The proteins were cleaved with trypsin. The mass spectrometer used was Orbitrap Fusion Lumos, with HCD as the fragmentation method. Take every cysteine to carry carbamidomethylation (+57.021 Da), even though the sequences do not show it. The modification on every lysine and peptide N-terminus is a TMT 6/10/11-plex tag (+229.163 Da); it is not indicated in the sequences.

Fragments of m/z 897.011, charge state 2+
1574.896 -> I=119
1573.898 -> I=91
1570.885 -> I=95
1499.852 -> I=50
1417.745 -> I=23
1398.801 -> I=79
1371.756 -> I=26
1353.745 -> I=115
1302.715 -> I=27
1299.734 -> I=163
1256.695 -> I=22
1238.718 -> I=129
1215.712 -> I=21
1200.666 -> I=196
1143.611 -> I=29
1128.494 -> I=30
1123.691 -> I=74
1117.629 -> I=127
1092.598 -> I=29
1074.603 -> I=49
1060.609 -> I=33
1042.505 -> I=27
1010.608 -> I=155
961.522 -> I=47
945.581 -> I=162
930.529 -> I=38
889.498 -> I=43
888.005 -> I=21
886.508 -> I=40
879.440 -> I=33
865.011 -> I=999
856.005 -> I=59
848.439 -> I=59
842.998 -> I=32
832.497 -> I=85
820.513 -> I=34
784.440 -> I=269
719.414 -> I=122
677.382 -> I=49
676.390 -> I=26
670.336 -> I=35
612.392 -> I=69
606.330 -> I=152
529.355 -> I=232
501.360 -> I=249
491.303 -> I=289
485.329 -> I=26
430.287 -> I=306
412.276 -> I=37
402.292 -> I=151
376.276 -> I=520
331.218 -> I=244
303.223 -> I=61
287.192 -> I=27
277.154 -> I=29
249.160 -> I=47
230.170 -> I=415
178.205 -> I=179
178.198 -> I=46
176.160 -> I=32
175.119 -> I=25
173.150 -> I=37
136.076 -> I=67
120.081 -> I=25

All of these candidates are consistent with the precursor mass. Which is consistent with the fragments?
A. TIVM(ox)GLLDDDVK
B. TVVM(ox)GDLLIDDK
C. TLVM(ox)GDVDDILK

B, sequence TVVM(ox)GDLLIDDK.

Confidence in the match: 0.99
Annotation: 230.17 whole tag | 303.22 a1 | 331.22 b1 | 376.28 y1 | 402.29 a2 | 412.28 b2-18 | 430.29 b2 | 491.30 y2 | 501.36 a3 | 529.36 b3 | 606.33 y3 | 612.39 b4-64 | 676.39 b4 | 719.41 y4 | 784.44 b6-64 | 832.50 y5 | 848.44 b6 | 865.01 parent-64^2 | 888.01 parent-18^2 | 945.58 y6 | 961.52 b7 | 1010.61 b8-64 | 1060.61 y7 | 1074.60 b8 | 1117.63 y8 | 1123.69 b9-64 | 1200.67 y9-64 | 1238.72 b10-64 | 1299.73 y10-64 | 1302.72 b10 | 1353.75 b11-64 | 1398.80 y11-64 | 1417.75 b11